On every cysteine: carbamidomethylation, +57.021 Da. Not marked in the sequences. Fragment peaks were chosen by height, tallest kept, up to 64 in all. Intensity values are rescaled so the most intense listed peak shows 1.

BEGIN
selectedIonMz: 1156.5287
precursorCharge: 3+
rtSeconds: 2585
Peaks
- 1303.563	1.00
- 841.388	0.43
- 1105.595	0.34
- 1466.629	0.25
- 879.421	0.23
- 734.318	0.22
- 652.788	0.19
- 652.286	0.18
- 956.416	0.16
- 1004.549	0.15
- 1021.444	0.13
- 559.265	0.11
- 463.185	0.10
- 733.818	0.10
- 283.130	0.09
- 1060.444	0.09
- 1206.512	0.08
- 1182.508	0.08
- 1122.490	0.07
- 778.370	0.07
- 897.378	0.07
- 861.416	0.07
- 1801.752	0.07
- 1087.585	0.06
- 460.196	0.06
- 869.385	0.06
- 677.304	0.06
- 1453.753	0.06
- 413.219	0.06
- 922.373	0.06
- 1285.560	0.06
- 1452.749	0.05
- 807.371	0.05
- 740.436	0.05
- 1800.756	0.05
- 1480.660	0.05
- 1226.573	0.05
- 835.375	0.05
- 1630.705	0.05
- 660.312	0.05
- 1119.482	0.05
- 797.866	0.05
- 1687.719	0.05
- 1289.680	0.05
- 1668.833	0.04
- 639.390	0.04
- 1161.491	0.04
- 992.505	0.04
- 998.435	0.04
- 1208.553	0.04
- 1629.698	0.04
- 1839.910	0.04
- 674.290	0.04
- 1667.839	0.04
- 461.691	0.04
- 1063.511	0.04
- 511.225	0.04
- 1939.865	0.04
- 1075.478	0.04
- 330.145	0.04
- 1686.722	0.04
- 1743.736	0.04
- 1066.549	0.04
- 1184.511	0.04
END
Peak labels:
y2 +TY: 283.130
y8: 841.388
y9 +D: 956.416
y10 +Y: 1119.482
y11 +S: 1206.512
y12 +P: 1303.563
y12^2: 652.286
y13 +Y: 1466.629
y13^2: 733.818
y14 +Y: 1629.698
y15 +G: 1686.722
y16 +G: 1743.736
y17 +G: 1800.756
b6: 639.390
b7 +T: 740.436
b9 +TY: 1004.549
b10 +T: 1105.595
b12 +PS: 1289.680
b13 +Y: 1452.749
b16 +SGA: 1667.839
y12-H2O: 1285.560
b10-H2O: 1087.585
internal PPFA: 413.219
internal PN[-17.0265]GHA: 460.196
internal PSYD: 463.185
internal YYPS: 511.225
internal PN[-17.0265]GHAV: 559.265
y12^2 isotope: 652.788
b13 isotope: 1453.753
y14 isotope: 1630.705
b16 isotope: 1668.833
y15 isotope: 1687.719
y17 isotope: 1801.752
Interpretation: LLPPFATTYTPSYSGAGGGYYPSYDPN[-17.0265]GHAVTY
Confidence in the match: 65%

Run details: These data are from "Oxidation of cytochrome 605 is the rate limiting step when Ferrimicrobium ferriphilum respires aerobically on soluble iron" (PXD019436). The specimen is from Ferrimicrobium acidiphilum DSM 19497. Experimental condition: strain: DSM 19497; material: cells. Enzyme: trypsin. Acquisition: HCD on Orbitrap Fusion.